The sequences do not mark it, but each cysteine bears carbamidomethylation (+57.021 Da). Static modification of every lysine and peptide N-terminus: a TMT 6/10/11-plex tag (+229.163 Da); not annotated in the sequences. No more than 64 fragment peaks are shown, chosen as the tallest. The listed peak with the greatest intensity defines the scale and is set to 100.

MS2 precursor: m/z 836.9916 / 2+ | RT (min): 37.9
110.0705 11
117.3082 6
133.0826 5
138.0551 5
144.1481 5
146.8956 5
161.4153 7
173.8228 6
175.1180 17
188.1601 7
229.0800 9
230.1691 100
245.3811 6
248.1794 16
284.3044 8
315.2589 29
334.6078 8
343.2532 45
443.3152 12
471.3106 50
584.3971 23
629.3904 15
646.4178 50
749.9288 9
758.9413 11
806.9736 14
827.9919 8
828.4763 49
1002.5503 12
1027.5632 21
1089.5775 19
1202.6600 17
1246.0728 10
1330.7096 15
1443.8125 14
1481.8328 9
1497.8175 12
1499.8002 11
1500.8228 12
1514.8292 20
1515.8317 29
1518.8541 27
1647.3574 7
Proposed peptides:
1) LQLSGPSDNKR, probability 0.99
Modifications: only the fixed ones
Calculated mass: 1671.9674 Da
Error: +0.8 ppm
Matched intensity: 65%
Bond coverage: 6 of 10
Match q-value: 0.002
Stretches of unproven order: G5-D8, N9-K10
Identified fragments:
175.1180,y1
646.4178,y3
1002.5503,y7
1089.5775,y8
1202.6600,y9
1330.7096,y10
343.2532,b1
471.3106,b2
584.3971,b3
1027.5632,b8
749.9288,b10++
629.3904,y3-NH3
1481.8328,b10-NH3
315.2589,a1
443.3152,a2
827.9919,precursor-H2O++
828.4763,precursor-NH3++
230.1691,whole tag

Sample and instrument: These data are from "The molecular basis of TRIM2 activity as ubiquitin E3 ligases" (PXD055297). Species listed for the study: Homo sapiens and Mus musculus. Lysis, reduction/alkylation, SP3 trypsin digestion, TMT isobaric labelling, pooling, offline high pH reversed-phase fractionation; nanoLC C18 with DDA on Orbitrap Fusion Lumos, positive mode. Sample details: method: TMT isobaric labelling, high pH reversed-phase fractionation, nanoLC-MS/MS DDA; fraction: fraction 3. The proteins underwent trypsin digestion. Spectra were acquired by HCD fragmentation.